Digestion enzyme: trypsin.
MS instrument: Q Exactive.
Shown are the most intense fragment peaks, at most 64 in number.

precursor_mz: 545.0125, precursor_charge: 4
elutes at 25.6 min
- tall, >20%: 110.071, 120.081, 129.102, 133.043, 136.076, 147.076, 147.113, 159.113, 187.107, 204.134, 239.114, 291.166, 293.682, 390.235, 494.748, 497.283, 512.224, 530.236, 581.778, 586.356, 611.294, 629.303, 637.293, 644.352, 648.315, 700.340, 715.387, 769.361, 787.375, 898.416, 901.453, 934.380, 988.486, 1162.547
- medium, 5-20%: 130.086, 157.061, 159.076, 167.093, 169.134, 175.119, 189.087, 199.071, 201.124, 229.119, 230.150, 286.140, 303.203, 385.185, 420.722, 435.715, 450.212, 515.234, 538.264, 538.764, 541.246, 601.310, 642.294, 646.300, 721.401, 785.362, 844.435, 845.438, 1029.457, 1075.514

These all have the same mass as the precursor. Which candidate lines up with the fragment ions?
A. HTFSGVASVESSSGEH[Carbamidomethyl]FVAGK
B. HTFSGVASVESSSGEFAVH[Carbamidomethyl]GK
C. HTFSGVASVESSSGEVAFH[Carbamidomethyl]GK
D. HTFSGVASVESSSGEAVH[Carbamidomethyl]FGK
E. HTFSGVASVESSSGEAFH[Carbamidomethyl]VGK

Pick E, HTFSGVASVESSSGEAFH[Carbamidomethyl]VGK.

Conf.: 0.90
Assigned peaks: 147.113 (y1); 204.134 (y2); 303.203 (y3); 497.283 (y4); 644.352 (y5); 715.387 (y6); 844.435 (y7); 901.453 (y8); 988.486 (y9); 494.748 (y9²⁺); 1075.514 (y10); 538.264 (y10²⁺); 1162.547 (y11); 581.778 (y11²⁺); 646.300 (y12²⁺); 239.114 (b2); 530.236 (b5); 629.303 (b6); 700.340 (b7); 787.375 (b8); 129.102 (y1-H2O); 130.086 (y1-NH3); 187.107 (y2-NH3); 637.293 (y12-H2O²⁺); 512.224 (b5-H2O); 611.294 (b6-H2O); 769.361 (b8-H2O); 385.185 (b8-H2O²⁺); 601.310 (a6); 159.076 (int(AS)); 201.124 (int(VE-CO)); 229.119 (int(VE)); 110.071 (Imm-H); 120.081 (Imm-F); 538.764 (y10²⁺ isotope); 845.438 (y7 isotope)